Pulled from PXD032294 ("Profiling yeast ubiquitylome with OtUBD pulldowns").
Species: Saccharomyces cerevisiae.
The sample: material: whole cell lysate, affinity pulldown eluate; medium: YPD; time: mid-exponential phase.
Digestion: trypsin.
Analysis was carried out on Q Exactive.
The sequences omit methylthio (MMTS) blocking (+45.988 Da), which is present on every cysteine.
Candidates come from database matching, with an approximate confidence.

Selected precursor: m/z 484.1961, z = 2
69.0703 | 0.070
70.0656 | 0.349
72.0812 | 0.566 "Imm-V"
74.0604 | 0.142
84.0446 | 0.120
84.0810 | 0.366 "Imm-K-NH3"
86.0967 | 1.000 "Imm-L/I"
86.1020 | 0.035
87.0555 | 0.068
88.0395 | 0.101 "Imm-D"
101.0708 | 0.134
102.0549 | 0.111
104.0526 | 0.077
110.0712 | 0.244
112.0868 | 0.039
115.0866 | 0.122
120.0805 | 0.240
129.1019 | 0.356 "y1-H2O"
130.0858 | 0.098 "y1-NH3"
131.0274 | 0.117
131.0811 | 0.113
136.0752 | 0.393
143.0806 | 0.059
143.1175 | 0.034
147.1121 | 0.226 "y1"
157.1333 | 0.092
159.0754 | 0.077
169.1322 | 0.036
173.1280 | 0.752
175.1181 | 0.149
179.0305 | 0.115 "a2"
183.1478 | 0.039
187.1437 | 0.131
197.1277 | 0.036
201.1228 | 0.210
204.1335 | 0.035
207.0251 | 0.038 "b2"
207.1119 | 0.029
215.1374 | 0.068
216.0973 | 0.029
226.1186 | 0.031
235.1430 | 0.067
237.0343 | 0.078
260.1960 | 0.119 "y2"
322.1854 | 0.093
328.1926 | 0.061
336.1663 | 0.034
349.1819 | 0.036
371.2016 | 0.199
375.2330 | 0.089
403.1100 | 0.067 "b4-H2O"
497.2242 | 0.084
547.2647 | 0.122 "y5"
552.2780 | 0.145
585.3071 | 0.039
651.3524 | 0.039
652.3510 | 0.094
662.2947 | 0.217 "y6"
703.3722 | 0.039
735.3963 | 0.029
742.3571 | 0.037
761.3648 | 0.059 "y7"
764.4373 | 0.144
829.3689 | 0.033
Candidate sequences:
- GCVDGDDIK - 99%
Calculated monoisotopic mass: 966.3787 Da | Bond coverage: 5 of 8 | Neutral mass: 966.378 Da | Residues the ladder does not order: G1-C2, G5-D7